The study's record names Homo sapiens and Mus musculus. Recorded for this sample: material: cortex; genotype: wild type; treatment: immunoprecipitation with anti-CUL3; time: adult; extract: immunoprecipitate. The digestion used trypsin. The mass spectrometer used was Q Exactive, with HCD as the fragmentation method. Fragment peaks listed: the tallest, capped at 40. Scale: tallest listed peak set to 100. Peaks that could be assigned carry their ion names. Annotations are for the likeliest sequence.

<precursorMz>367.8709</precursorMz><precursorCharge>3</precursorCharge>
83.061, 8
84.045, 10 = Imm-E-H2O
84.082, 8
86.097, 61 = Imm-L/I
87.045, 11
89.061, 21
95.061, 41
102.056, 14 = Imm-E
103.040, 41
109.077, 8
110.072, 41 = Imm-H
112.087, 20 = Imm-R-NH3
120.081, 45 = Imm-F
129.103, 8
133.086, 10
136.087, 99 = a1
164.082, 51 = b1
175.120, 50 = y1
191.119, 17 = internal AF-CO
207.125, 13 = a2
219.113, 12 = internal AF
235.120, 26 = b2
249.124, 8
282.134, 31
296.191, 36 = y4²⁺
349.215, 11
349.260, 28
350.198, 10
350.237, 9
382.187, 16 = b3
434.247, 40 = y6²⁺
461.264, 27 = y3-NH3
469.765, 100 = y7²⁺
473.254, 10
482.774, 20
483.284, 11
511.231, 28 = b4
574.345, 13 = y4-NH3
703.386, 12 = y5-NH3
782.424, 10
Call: (+26)-HAFEIFRR (85%)
Modifications: an acetaldehyde adduct on the N-terminus; Share of listed intensity explained: 71%; Bond coverage: 5 of 7; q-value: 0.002; Neutral mass: 1100.591 Da